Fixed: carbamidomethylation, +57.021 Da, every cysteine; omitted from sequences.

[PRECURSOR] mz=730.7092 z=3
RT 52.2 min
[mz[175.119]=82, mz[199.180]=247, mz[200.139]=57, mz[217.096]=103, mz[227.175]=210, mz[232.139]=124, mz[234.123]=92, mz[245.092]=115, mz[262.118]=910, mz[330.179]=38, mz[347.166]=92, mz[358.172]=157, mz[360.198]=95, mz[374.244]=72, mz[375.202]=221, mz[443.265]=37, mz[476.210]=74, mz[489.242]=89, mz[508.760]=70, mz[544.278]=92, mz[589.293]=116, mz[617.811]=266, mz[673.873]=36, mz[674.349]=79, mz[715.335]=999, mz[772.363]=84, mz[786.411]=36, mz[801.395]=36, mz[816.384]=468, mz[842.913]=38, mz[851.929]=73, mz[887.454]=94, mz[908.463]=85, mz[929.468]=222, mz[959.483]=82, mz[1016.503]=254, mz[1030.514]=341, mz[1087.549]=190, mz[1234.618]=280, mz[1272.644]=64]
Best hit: FNILTSNQK(+114.04)TLTPEEGQR
Confidence: 99%
PTMs: a diglycine remnant of ubiquitin on K9 | Monoisotopic mass: 2189.1077 Da | Share of listed intensity explained: 66% | Bond coverage: 11 of 17 | Protein: Signal transducer and activator of transcription (Stat2, Q3UDU1) | Protein's organism: Mus musculus | Residues whose order the peaks leave open: F1-N2, L4-T5, S6-Q8, P13-E14, G16-Q17
Peaks accounted for: y1 = 175.119, internal IL-CO = 199.180, internal IL = 227.175, a2 = 234.123, b2-NH3 = 245.092, b2 = 262.118, y6++ = 358.172, y3 = 360.198, b3 = 375.202, y4 = 489.242, y6 = 715.335, y13++ = 801.395, y7 = 816.384, y14-H2O++ = 842.913, y15++ = 908.463, y8 = 929.468, y9 = 1030.514, y10 = 1272.644

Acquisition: In terms of species, the sample is from Mus musculus. Sample conditions: material: macrophages; treatment: interleukin-4; extract: K-ε-GG ubiquitin remnant peptide enrichment. Peptides were produced with trypsin as the protease. Which instrument and fragmentation? Q Exactive and HCD.